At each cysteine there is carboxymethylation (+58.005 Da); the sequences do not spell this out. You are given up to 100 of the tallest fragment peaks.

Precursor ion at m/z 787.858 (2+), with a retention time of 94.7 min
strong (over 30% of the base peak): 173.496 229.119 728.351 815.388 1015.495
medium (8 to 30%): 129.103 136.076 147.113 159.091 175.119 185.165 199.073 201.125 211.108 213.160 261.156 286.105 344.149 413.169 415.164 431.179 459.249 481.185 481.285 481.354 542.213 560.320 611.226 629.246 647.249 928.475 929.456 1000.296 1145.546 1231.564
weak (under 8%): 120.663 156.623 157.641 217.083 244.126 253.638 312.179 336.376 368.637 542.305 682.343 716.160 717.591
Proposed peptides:
- [+27.9949]-SLDSESISPGDFHR - probable, 85%
PTMs: formylation on the N-terminus
Elemental formula: C66H99N19O26
Taxon: Homo sapiens
Precursor neutral mass: 1573.701 Da
Peak assignments: 175.119: y1 | 199.073: SE-H2O internal | 201.125: a2 | 211.108: b2-H2O | 217.083: SE internal | 229.119: b2 | 312.179: y2 | 344.149: b3 | 413.169: b4-H2O | 431.179: b4 | 459.249: y3 | 542.213: b5-H2O | 629.246: b6-H2O | 647.249: b6 | 728.351: y6 | 815.388: y7 | 928.475: y8 | 1015.495: y9 | 1231.564: y11

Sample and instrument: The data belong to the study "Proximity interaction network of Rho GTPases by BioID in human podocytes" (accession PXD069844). The sample derives from Homo sapiens. Sample details: material: immortalized podocytes, streptavidin pulldown; treatment: BioID bait Cdc42; genotype: wild type. Proteins were cut into peptides with trypsin. MS/MS acquired on Orbitrap Fusion.